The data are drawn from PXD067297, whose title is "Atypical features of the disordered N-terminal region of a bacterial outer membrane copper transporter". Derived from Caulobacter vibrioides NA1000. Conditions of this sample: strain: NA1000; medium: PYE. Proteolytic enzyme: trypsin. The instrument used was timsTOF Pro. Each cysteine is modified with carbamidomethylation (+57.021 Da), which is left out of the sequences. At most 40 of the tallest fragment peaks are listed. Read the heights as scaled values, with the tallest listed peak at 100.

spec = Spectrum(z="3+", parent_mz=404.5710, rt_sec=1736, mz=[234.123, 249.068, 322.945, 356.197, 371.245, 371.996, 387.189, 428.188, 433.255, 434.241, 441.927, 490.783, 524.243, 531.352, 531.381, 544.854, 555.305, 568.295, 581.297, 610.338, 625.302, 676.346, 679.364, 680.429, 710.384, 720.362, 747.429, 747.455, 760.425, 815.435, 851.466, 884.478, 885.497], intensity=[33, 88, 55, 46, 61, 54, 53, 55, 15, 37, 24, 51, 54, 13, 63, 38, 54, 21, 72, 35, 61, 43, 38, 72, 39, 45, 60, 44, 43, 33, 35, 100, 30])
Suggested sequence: TLLHSEGLTIK
Est. probability: 0.90
Could also be: none
Formula: C54H94N14O17
Theoretical neutral mass: 1210.6921 Da
Neutral mass: 1210.691 Da
Annotated peaks: 884.478 y8, 747.429 y7, 490.783 y9-NH3^2, 720.362 b7-H2O, 851.466 b8, 531.352 y5